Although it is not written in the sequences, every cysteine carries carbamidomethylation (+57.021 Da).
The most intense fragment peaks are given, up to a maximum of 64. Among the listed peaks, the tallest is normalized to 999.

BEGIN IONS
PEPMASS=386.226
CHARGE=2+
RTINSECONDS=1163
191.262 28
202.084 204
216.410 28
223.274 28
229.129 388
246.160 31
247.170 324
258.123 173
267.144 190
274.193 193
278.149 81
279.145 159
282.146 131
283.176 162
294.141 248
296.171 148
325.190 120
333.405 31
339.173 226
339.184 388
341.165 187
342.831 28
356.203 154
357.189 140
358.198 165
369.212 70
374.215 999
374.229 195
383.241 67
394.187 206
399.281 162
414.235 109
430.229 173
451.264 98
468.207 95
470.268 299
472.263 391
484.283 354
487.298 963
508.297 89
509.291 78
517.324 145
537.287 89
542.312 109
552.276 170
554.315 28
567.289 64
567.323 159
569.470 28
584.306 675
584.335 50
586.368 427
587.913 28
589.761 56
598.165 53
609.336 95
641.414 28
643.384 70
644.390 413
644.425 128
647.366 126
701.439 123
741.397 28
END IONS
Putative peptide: QGVIQAR
Probability correct: 0.99
Elemental formula: C32H58N12O10
Calculated monoisotopic mass: 770.4399 Da
Share of listed intensity explained: 32%
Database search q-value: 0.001
Termini: one end was not made by the enzyme
Stretches of unproven order: Q5-R7
Assignments: y3 = 374.215; y4 = 487.298; y5 = 586.368; y2-17 = 229.129; y4-17 = 470.268; b3-18 = 267.144; y3-18 = 356.203; y3-17 = 357.189; y6 = 643.384

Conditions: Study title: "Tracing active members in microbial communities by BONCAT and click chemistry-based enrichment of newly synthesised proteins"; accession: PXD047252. Species in the dataset: Saccharomyces cerevisiae and Escherichia coli str. K-12 substr. W3110. Conditions of this sample: extract: newly synthesised protein eluate (amino acid-blocked streptavidin beads). Enzyme used for proteolysis: trypsin. Instrument = Bruker Daltonics timsTOF series.